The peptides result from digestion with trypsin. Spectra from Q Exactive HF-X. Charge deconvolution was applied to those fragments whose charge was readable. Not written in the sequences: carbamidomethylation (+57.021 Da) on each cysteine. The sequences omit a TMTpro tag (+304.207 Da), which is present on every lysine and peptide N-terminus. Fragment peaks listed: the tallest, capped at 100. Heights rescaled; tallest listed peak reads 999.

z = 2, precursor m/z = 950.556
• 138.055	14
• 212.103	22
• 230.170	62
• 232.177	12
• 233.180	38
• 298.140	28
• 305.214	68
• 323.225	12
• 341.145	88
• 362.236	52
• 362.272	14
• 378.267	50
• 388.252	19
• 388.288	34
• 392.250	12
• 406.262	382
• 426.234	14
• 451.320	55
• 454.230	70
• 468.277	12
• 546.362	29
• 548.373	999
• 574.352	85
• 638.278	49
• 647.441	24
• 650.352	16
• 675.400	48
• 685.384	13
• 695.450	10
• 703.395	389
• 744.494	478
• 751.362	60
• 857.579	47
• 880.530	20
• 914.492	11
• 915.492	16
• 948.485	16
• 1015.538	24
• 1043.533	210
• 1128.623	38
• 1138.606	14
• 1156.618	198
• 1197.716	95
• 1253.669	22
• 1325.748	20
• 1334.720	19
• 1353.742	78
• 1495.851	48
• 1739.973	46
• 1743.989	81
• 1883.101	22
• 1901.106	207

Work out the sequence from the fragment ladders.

The neutral mass calculated from the precursor m/z 950.556 and charge 2+ is 1899.097 Da.

y series, C-terminal end first, starting from the mass of water plus a proton (19.018):
y1 451.320: +432.302 = K(+304.21)
y2 548.373: +97.053 = P
y3 647.441: +99.068 = V
y4 744.494: +97.053 = P
y5 857.579: +113.085 = L/I
y? 1197.716: +340.137 = a gap that this step does not resolve
Step from the last y ion to MH+: 702.39 = a gap that this step does not resolve

From a start of one proton (1.007), the b ions read from the N-terminal end:
b1 406.262: +405.255 = T with the terminal +304.21
b3 574.352: +168.090 = a mass that would fit A + P
b4 703.395: +129.043 = E
b6 914.492: +211.097 = a mass that would fit N + P
b7 1043.533: +129.041 = E
b8 1156.618: +113.085 = L/I
b9 1253.669: +97.051 = P
From the final b ion to the full peptide (MH+, water subtracted): 628.43 = a gap that this step does not resolve

Result: T<168.090>E<211.097>ELPVPK, incomplete where a mass is shown. Read L as L or I.

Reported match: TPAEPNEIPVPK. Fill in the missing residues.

The gap of 168.090 is PA, calculated 168.090.
The gap of 211.097 is PN, calculated 211.096.
Peptide mass: 1899.096 Da (calculated).

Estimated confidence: 99%
Identified fragments: 548.373 y2+; 744.494 y4+; 703.395 b4+; 406.262 b1+; 1043.533 b7+; 1156.618 b8+; 1197.716 y8+; 341.145 int EPN; 574.352 b3+; 454.230 int PNEI; 305.214 tag ion; 451.320 y1+; 378.267 a1+; 638.278 int PAEPNE; 675.400 a4+; 857.579 y5+; 1128.623 a8+; 546.362 a3+; 298.140 int PAE; 1015.538 a7+; 647.441 y3+; 1253.669 b9+; 212.103 int PN; 1334.720 b10-H2O+; 650.352 int PNEIPV; 1138.606 b8-H2O+; 685.384 b4-H2O+; 914.492 b6+